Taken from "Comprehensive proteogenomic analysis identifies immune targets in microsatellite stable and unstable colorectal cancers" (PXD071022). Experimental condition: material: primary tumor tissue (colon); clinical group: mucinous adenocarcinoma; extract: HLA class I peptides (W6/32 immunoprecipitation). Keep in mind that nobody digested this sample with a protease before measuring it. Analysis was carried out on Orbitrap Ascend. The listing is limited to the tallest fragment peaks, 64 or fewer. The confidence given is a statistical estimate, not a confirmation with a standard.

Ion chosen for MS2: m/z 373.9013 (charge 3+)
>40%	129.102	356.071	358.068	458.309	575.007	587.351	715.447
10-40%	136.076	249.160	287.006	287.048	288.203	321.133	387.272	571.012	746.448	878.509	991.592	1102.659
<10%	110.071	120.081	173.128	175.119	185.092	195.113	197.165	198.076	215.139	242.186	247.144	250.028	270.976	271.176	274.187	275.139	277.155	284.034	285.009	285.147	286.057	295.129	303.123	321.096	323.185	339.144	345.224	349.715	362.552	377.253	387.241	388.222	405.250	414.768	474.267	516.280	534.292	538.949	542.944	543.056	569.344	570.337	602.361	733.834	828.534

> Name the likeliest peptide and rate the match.
KYIKEAVRL (prob. 98%)

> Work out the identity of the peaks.
136.076 Y immonium | 271.176 y2-NH3 | 275.139 b2-NH3 | 288.203 y2 | 323.185 b5-NH3^2 | 349.715 y6-NH3^2 | 377.253 a3 | 387.241 b3-H2O | 387.272 y3 | 388.222 b3-NH3 | 405.250 b3 | 414.768 y7^2 | 458.309 y4 | 534.292 internal YIKE | 569.344 y5-H2O | 587.351 y5 | 715.447 y6 | 828.534 y7 | 991.592 y8

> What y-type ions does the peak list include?
y2, y3, y4, y5, y6, y7 and y8.

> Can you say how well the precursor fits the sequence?
The m/z calculates to 373.9010, so the error is +0.8 ppm.